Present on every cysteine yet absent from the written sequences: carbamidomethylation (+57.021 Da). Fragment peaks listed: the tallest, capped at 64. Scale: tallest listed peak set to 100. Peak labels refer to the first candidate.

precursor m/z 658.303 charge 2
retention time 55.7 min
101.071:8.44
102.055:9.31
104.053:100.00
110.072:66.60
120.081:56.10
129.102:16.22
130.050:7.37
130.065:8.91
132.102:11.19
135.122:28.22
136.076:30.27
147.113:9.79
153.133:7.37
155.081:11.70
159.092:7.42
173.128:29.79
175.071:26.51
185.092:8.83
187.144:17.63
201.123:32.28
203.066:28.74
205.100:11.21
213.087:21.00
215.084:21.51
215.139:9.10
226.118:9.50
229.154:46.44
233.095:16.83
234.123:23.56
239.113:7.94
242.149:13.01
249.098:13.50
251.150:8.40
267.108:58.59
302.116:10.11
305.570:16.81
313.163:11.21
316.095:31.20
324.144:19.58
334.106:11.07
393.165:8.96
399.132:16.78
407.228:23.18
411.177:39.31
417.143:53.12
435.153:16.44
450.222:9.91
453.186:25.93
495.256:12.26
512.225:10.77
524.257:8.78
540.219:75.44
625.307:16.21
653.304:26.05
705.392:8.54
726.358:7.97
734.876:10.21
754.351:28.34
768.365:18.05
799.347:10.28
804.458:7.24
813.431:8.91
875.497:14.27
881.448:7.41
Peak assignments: 132.102: y1+; 229.154: y2+; 495.256: y4+; 768.365: y6+; 881.448: y7+; 203.066: b2+; 334.106: b3+; 435.153: b4+; 316.095: b3-H2O+; 417.143: b4-H2O+; 175.071: a2+; 393.165: int(SWH-H2O); 411.177: int(SWH); 453.186: int(WHE); 524.257: int(ISWH); 540.219: int(SWHE); 102.055: E immonium; 104.053: M immonium; 110.072: H immonium; 159.092: W immonium
Best match: DSMTISWHEPL, 0.99
Formula: C58H86N14O19S; Share of listed intensity explained: 45%; Species: Mus musculus; Precursor neutral mass: 1314.591 Da

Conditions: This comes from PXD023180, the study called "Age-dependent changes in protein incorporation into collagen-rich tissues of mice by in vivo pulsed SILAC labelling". Sample species: Mus musculus. Sample details: treatment: pulsed SILAC heavy lysine diet. Protease: trypsin. The method of fragmentation was HCD.